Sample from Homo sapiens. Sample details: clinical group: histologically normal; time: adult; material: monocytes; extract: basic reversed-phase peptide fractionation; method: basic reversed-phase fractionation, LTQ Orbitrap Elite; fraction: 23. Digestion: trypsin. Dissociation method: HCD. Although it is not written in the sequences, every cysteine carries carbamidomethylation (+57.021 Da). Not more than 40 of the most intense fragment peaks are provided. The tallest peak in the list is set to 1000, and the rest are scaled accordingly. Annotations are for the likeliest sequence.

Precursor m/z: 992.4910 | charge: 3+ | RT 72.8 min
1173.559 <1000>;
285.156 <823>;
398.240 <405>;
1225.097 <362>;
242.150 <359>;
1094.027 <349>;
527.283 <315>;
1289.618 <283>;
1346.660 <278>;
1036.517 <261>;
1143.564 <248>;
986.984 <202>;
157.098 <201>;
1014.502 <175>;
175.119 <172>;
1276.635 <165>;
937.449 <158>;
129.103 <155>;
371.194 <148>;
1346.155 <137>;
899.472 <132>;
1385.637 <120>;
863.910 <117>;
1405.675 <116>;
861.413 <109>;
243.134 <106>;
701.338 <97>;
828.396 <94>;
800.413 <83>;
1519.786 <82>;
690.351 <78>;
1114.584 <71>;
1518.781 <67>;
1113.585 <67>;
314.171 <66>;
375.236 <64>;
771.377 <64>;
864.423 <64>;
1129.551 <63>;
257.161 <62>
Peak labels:
* 1173.559 = y10
* 285.156 = b2
* 398.240 = b3
* 1225.097 = y21^2
* 242.150 = internal QL
* 1094.027 = y19^2
* 527.283 = b4
* 1289.618 = y22^2
* 1346.660 = y23^2 13C
* 1036.517 = y18^2
* 1143.564 = y20^2
* 986.984 = y17^2
* 157.098 = b1
* 175.119 = y1
* 937.449 = y16^2
* 129.103 = a1
* 371.194 = internal QLE
* 1346.155 = y23^2
* 1385.637 = y12
* 863.910 = y15^2
* 861.413 = y7
* 243.134 = internal LE
* 828.396 = y14^2
* 690.351 = b5
* 314.171 = internal VDV
* 375.236 = y3
* 771.377 = y13^2
* 257.161 = a2
Assignment: (+43.01)-LQLEYVDVVFANRPDPNTPMEETVR
Probability: 99%
Explained intensity: 85%
Backbone bonds with an ion: 17 of 24
Organism: Homo sapiens
Neutral mass: 2974.451 Da
Residues whose order the peaks leave open: P14-D15, P16-T18, P19-E22, T23-V24